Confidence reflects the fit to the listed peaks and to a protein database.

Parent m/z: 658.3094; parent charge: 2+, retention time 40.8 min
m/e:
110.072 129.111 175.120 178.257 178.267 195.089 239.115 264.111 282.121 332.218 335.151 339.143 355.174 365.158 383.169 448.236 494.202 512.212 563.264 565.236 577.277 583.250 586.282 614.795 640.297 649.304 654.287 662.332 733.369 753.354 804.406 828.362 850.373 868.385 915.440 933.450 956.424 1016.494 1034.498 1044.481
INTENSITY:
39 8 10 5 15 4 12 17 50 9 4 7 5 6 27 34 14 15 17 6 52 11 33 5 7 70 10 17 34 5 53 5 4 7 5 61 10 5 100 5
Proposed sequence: SGHTEAAVDLC[Carbamidomethyl]R
Match probability: 0.99
Precursor mass error: +4.3 ppm
Bonds covered: 11 of 11
Observed mass: 1314.604 Da
Marked peaks: {"Imm-H": 110.072, "y1": 175.120, "int GH": 195.089, "int HT": 239.115, "b3-H2O": 264.111, "b3": 282.121, "y2": 335.151, "a4": 355.174, "b4-H2O": 365.158, "b4": 383.169, "y3": 448.236, "b5-H2O": 494.202, "b5": 512.212, "y4": 563.264, "b6-H2O": 565.236, "y10-H2O^2+": 577.277, "b6": 583.250, "y10^2+": 586.282, "y11^2+": 614.795, "precursor-H2O^2+": 649.304, "b7": 654.287, "y5": 662.332, "y6": 733.369, "b8": 753.354, "y7": 804.406, "b9-H2O": 850.373, "b9": 868.385, "y8-H2O": 915.440, "y8": 933.450, "y9-H2O": 1016.494, "y9": 1034.498}

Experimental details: The specimen is from Rhizobium etli CFN 42. Sample details: strain: CFN42; material: bacteroids from root nodules; setting: symbiosis with Phaseolus vulgaris; time: 18 days post-inoculation. The peptides result from digestion with trypsin. Fragment spectra were generated by HCD and measured on LTQ.